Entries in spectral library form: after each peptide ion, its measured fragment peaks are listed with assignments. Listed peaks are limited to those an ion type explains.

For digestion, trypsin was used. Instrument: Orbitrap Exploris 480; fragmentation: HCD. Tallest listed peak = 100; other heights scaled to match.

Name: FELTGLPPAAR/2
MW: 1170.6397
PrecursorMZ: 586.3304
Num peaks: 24
102.056 2 imm E
120.081 27 imm F
175.120 8 y1
187.145 8 int LT-CO
197.130 3 int LT-H2O
215.140 8 int LT
249.125 32 a2
254.151 5 int LTG-H2O
256.155 5 y5 2+
272.163 5 int LTG
277.120 51 b2
390.205 6 b3
414.249 5 y4
439.267 2 y9-H2O 2+
494.275 7 y5-NH3
511.301 100 y5
530.262 2 b5-H2O
624.387 10 y6
643.344 3 b6-H2O
681.408 42 y7
782.457 55 y8
877.525 2 y9-H2O
895.541 35 y9
1024.577 3 y10
Confidence: secure

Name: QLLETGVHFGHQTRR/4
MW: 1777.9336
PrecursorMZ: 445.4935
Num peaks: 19
110.072 53 imm H
120.081 100 imm F
175.120 52 y1
214.157 14 a2
346.852 32 y8 3+
377.705 16 y6 2+
432.564 39 y11 3+
440.991 73 precursor-H2O 4+
441.241 72 precursor-NH3 4+
451.246 67 y7 2+
484.275 16 b4
513.279 21 b9 2+
519.772 68 y8 2+
569.296 16 y9 2+
597.816 43 y10 2+
624.340 18 b6-H2O
648.342 62 y11 2+
703.864 15 y12-H2O 2+
712.865 28 y12 2+
Confidence: secure

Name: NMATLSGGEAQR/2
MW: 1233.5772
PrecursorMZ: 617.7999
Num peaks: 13
101.071 21 imm Q
175.120 16 y1
218.097 35 a2
246.092 59 b2
317.128 21 b3
329.148 13 int EAQ
418.180 10 b4
486.251 6 y10-H2O 2+
560.281 10 y5
704.335 83 y7
817.422 45 y8
918.466 65 y9
989.500 100 y10
Confidence: secure

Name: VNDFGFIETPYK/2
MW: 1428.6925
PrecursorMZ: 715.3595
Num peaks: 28
120.081 38 imm F
129.103 29 y1-H2O
136.077 10 imm Y
147.113 14 y1
186.125 11 a2
197.093 20 b2-NH3
205.099 7 int FG
214.120 40 b2
230.078 24 int ND
261.126 8 int PY
310.179 10 y2
312.122 9 b3-NH3
320.126 6 int DFG
329.147 67 b3
377.148 10 int NDF
407.231 84 y3
508.280 48 y4
533.242 8 b5
619.312 5 y5-H2O
637.324 37 y5
662.288 5 b6-H2O
732.386 6 y6-H2O
750.405 50 y6
897.480 29 y7
954.495 100 y8
1101.571 49 y9
1216.598 66 y10
1330.628 22 y11
Confidence: secure